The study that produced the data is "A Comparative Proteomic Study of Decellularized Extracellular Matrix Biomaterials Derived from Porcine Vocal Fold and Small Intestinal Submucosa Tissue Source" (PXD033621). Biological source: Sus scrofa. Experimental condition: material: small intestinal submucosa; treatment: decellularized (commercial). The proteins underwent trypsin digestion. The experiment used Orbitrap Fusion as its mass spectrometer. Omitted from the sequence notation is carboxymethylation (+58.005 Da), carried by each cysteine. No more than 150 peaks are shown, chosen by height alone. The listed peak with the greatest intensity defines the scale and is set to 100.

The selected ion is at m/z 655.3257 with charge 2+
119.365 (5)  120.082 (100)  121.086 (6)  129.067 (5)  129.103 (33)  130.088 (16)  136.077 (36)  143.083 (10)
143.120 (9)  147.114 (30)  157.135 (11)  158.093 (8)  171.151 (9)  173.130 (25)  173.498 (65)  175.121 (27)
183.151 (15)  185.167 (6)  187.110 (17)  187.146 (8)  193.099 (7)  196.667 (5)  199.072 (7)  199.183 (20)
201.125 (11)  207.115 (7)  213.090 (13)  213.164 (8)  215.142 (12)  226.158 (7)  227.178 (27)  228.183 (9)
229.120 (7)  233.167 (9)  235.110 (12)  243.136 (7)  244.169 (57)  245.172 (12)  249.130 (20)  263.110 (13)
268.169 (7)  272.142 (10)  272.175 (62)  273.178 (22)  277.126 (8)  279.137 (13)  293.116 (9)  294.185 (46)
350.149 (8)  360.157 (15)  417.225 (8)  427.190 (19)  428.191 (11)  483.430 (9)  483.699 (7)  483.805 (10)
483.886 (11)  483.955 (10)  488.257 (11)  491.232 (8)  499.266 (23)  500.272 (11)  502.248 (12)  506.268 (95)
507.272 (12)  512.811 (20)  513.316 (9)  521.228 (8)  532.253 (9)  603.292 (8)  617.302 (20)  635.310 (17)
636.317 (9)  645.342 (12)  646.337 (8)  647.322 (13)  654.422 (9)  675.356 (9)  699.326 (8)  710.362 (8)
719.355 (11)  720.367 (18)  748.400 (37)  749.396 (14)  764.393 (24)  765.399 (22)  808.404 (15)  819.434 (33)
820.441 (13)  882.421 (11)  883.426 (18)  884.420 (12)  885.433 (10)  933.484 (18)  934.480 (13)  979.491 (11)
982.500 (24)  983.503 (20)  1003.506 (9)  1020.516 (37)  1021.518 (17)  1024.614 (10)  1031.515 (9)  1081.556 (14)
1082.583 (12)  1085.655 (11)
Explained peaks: 147.11 y1; 294.19 y2; 506.27 y4; 635.31 y5; 748.40 y6; 819.43 y7; 933.48 y8; 1020.52 y9; 143.08 b2; 491.23 b5; 675.36 b7; 129.10 y1-H2O; 130.09 y1-NH3; 488.26 y4-H2O; 617.30 y5-H2O; 502.25 y9-NH3++; 272.14 b3-H2O; 120.08 immonium F; 121.09 immonium F iso1; 507.27 y4 iso1; 636.32 y5 iso1; 820.44 y7 iso1; 934.48 y8 iso1; 1021.52 y9 iso1
Peptide: AAFSNALEPDFK (prob. 99%)
Monoisotopic mass: 1308.6350 Da; Share of listed intensity explained: 34%; Bonds covered: 9 of 11; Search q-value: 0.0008; Observed mass: 1308.637 Da; Order not shown by the fragments: P9-D10